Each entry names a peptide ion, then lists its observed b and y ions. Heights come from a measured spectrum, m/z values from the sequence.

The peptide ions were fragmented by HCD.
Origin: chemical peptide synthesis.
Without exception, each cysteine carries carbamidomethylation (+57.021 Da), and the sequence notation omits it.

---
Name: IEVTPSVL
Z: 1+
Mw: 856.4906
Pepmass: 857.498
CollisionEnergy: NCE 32
moz: [132.102, 231.170, 243.134, 318.202, 342.202, 415.255, 443.250, 516.303, 627.335, 726.403]
intensity: [2, 17, 51, 6, 21, 100, 20, 14, 5, 7]
label: ["y1", "y2", "b2", "y3", "b3", "y4", "b4", "y5", "b6", "b7"]

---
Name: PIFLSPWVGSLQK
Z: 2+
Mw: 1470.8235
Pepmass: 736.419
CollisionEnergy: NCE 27
moz: [147.113, 211.144, 275.171, 358.213, 388.255, 457.758, 471.297, 475.287, 501.274, 532.309, 558.329, 631.377, 655.381, 817.457, 841.461, 914.509, 940.529, 1001.541, 1114.625, 1261.694, 1374.778]
intensity: [3, 57, 3, 59, 3, 4, 22, 3, 3, 19, 33, 10, 2, 5, 3, 100, 4, 73, 29, 57, 3]
label: ["y1", "b2", "y2", "b3", "y3", "y8^2+", "b4", "y4", "y9^2+", "y5", "b5", "y6", "b6", "y7", "b7", "y8", "b8", "y9", "y10", "y11", "y12"]

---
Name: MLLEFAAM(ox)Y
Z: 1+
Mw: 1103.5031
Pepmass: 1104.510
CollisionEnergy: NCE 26
moz: [245.132, 329.117, 358.216, 400.154, 471.191, 487.258, 618.259, 634.327, 705.364, 747.302, 776.401, 860.386, 923.437]
intensity: [8, 21, 15, 26, 15, 26, 36, 23, 46, 14, 72, 9, 100]
label: ["b2", "y2", "b3", "y3", "y4", "b4", "y5", "b5", "b6", "y6", "b7", "y7", "b8"]